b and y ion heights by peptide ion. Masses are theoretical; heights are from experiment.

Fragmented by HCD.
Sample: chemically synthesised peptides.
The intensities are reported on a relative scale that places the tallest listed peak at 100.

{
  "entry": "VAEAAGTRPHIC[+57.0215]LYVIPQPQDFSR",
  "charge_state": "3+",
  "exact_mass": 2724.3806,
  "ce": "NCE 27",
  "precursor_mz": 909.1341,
  "peaks": [[974.469, 100, "y8"], [819.925, 66, "b15 2+"], [770.390, 62, "b14 2+"], [688.859, 32, "b13 2+"], [876.467, 26, "b16 2+"], [749.358, 21, "y6"], [487.738, 20, "y8 2+"], [632.317, 20, "b12 2+"], [1087.553, 20, "y9"], [756.400, 17, "b8"], [1142.586, 9, "y19 2+"], [1186.621, 8, "y10"], [171.113, 7, "b2"], [1349.685, 7, "y11"], [409.219, 6, "y3"], [1178.105, 6, "y20 2+"], [1063.552, 5, "y17 2+"], [675.346, 5, "y11 2+"], [1751.926, 5, "b16"], [990.512, 5, "b10"], [544.280, 5, "y9 2+"], [1213.624, 5, "y21 2+"], [1278.145, 5, "y22 2+"], [495.759, 4, "b10 2+"], [1462.769, 4, "y12"], [552.301, 4, "b11 2+"], [300.155, 4, "b3"], [1103.596, 3, "b11"], [375.182, 3, "y6 2+"], [371.193, 3, "b4"], [175.119, 3, "y1"]]
}

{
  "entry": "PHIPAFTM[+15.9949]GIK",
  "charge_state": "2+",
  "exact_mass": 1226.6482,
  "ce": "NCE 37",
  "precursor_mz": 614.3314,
  "peaks": [[235.119, 100, "b2"], [880.460, 14, "y8"], [348.203, 12, "b3"], [147.113, 8, "y1"], [260.197, 5, "y2"], [317.218, 2, "y3"], [993.544, 2, "y9"], [565.301, 1, "y5"], [464.254, 1, "y4"], [783.407, 1, "y7"], [712.370, 1, "y6"]]
}

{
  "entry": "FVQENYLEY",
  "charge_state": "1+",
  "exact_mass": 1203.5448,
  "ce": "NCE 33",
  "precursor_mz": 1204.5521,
  "peaks": [[375.203, 100, "b3"], [781.352, 98, "b6"], [504.245, 61, "b4"], [247.144, 50, "b2"], [618.288, 48, "b5"], [894.436, 10, "b7"], [1023.478, 4, "b8"], [182.081, 3, "y1"], [587.271, 2, "y4"]]
}

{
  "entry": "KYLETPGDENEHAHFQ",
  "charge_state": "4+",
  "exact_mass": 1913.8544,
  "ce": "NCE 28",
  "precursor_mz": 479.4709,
  "peaks": [[640.768, 100, "y11 2+"], [427.515, 97, "y11 3+"], [592.242, 49, "y10 2+"], [534.292, 39, "b4"], [147.076, 24, "y1"], [635.340, 20, "b5"], [294.145, 12, "y2"], [405.250, 10, "b3"], [563.731, 7, "y9 2+"], [639.300, 7, "y5"], [431.204, 5, "y3"], [506.218, 5, "y8 2+"], [502.241, 5, "y4"], [267.650, 3, "b4 2+"], [292.166, 3, "b2"], [461.197, 2, "y12 3+"], [768.342, 2, "y6"], [441.696, 2, "y7 2+"], [691.292, 2, "y12 2+"], [882.385, 2, "y7"], [590.269, 2, "b15 3+"], [1011.428, 1, "y8"], [320.154, 1, "y5 2+"], [318.174, 1, "b5 2+"]]
}

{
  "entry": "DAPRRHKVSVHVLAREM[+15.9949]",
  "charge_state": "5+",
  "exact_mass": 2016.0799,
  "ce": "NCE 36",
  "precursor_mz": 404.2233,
  "peaks": [[428.574, 100, "b11 3+"], [522.234, 76, "y4"], [428.908, 63, "y11 3+"], [635.318, 57, "y5"], [642.358, 29, "b11 2+"], [642.858, 28, "y11 2+"], [166.053, 23, "y1"], [431.244, 18, "b7 2+"], [436.226, 15, "y7 2+"], [573.828, 13, "b10 2+"], [320.854, 13, "b8 3+"], [734.387, 11, "y6"], [529.277, 10, "y9 2+"], [451.197, 9, "y3"], [440.225, 8, "b4"], [187.071, 6, "b2"], [461.597, 5, "b12 3+"], [367.196, 5, "b6 2+"], [318.163, 3, "y5 2+"], [367.697, 3, "y6 2+"], [298.667, 3, "b5 2+"], [596.326, 3, "b5"], [499.292, 3, "b13 3+"], [295.096, 2, "y2"]]
}

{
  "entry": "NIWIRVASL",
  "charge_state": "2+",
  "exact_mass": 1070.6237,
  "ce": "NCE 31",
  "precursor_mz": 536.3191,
  "peaks": [[844.504, 100, "y7"], [658.425, 26, "y6"], [228.134, 12, "b2"], [219.134, 8, "y2"], [545.341, 8, "y5"], [132.102, 7, "y1"], [853.504, 5, "b7"], [683.399, 3, "b5"]]
}

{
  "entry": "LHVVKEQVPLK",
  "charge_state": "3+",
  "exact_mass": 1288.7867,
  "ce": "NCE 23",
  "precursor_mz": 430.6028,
  "peaks": [[520.329, 100, "y9 2+"], [251.150, 57, "b2"], [470.795, 22, "y8 2+"], [421.261, 18, "y7 2+"], [147.113, 18, "y1"], [588.859, 18, "y10 2+"], [572.348, 16, "b10 2+"], [515.806, 15, "b9 2+"], [357.250, 15, "y3"], [350.219, 12, "b3"], [467.279, 9, "b8 2+"], [841.514, 6, "y7"], [713.419, 5, "y6"], [449.287, 5, "b4"], [456.318, 4, "y4"], [584.377, 3, "y5"], [933.552, 3, "b8"], [353.716, 2, "b6 2+"], [417.745, 2, "b7 2+"], [260.197, 1, "y2"], [940.583, 1, "y8"], [577.382, 1, "b5"], [289.195, 1, "b5 2+"], [834.483, 1, "b7"], [706.425, 1, "b6"], [179.128, 1, "y3 2+"], [1039.651, 1, "y9"], [292.692, 1, "y5 2+"]]
}

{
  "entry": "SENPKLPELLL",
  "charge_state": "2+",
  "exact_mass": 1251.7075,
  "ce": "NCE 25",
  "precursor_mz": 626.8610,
  "peaks": [[1008.536, 100, "b9"], [504.772, 48, "b9 2+"], [895.452, 32, "b8"], [245.186, 31, "y2"], [561.314, 25, "b10 2+"], [922.597, 13, "y8"], [217.082, 11, "b2"], [669.357, 10, "b6"], [1121.620, 10, "b10"], [448.230, 8, "b8 2+"], [132.102, 6, "y1"], [331.125, 6, "b3"], [584.365, 6, "y5"], [1036.640, 5, "y9"], [518.824, 3, "y9 2+"], [358.270, 2, "y3"], [556.273, 1, "b5"], [697.449, 1, "y6"], [383.708, 1, "b7 2+"], [825.544, 1, "y7"], [428.178, 1, "b4"], [766.409, 1, "b7"], [461.802, 1, "y8 2+"]]
}

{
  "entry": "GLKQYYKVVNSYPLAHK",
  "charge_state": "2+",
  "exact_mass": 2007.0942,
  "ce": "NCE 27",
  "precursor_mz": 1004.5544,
  "peaks": [[565.346, 100, "y5"], [284.172, 84, "y2"], [931.502, 77, "b16 2+"], [1028.552, 71, "y9"], [1127.621, 68, "y10"], [929.484, 56, "y8"], [1255.716, 52, "y11"], [980.556, 49, "b8"], [427.266, 46, "b4"], [355.209, 45, "y3"], [753.393, 45, "b6"], [1418.779, 44, "y12"], [881.488, 43, "b7"], [1079.625, 41, "b9"], [919.502, 39, "y15 2+"], [590.330, 35, "b5"], [1443.763, 33, "b12"], [855.454, 32, "y14 2+"], [1581.842, 29, "y13"], [1724.937, 24, "b15"], [299.208, 20, "b3"], [728.409, 20, "y6"], [815.441, 18, "y7"], [1193.668, 13, "b10"], [1280.700, 10, "b11"], [862.972, 9, "b15 2+"], [147.113, 7, "y1"]]
}